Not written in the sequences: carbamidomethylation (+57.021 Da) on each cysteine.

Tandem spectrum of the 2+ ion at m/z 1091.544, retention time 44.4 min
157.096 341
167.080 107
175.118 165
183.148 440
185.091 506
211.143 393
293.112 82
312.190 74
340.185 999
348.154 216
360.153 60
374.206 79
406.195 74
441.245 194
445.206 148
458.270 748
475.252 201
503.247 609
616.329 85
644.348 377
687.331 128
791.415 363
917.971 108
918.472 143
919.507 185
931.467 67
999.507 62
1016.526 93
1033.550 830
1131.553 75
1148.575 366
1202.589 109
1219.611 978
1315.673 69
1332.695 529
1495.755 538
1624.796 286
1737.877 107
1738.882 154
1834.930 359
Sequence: [Acetyl]-AAYPLEYIADNKFWPSVR 0.80
What each peak is:
ion	m/z
y1+	175.118
y4+	458.270
y5+	644.348
y6+	791.415
y7+	919.507
y8+	1033.550
y9+	1148.575
y10+	1219.611
y11+	1332.695
y12+	1495.755
y13+	1624.796
y14+	1737.877
y15+	1834.930
y15++	917.971
y16++	999.507
b2+	185.091
b3+	348.154
b4+	445.206
b6+	687.331
y4-NH3+	441.245
y8-NH3+	1016.526
y9-NH3+	1131.553
y10-NH3+	1202.589
y11-NH3+	1315.673
b2-H2O+	167.080
a2+	157.096
internal-PL-CO	183.148
internal-PL	211.143
internal-EY	293.112
internal-PLE	340.185
internal-YPL	374.206
internal-LEY	406.195
internal-YPLE	503.247
internal-PLEYI	616.329
y15++ M+1	918.472
y14+ M+1	1738.882

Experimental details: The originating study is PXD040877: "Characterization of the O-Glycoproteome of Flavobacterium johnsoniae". The sample analysed here came from Flavobacterium johnsoniae UW101. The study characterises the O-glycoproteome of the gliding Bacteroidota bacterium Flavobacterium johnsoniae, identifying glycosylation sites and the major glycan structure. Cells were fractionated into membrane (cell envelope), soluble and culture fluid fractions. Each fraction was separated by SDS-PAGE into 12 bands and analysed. Conditions of this sample: strain: UW101; material: soluble fraction; extract: SDS-PAGE gel bands, trypsin digest. The proteins had been digested by trypsin. Run on Orbitrap Fusion Lumos.